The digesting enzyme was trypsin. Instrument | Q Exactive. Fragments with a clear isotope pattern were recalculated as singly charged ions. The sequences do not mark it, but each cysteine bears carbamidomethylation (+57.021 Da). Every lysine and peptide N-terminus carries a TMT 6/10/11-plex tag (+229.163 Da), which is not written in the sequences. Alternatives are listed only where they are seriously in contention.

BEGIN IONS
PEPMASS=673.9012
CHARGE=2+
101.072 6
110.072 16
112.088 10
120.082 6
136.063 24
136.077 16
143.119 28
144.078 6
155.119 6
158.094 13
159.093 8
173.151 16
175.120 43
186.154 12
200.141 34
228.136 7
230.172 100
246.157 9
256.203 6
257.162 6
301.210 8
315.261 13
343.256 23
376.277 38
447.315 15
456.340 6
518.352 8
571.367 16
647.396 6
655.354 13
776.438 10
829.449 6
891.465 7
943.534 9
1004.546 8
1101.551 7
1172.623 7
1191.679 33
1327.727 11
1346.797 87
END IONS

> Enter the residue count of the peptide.
8 residues long.

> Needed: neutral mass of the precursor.
1345.788 Da; that is (m/z − 1.00728) times 2.

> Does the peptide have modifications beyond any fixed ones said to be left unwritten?
No, none to report.

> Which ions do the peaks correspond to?
230.172 cleaved tag, 1346.797 parent, 376.277 y1, 343.256 b1, 571.367 b3, 447.315 y2, 315.261 a1, 776.438 y5, 518.352 y3, 1004.546 y7, 891.465 y6, 456.340 b2, 829.449 b5, 647.396 y4

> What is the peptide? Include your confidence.
LIDEEAAK
Estimated confidence: firm

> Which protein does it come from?
ATP-dependent protease ATPase subunit HslU (hslU, Q0KF69), residues 225 to 232.

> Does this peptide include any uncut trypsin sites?
Zero.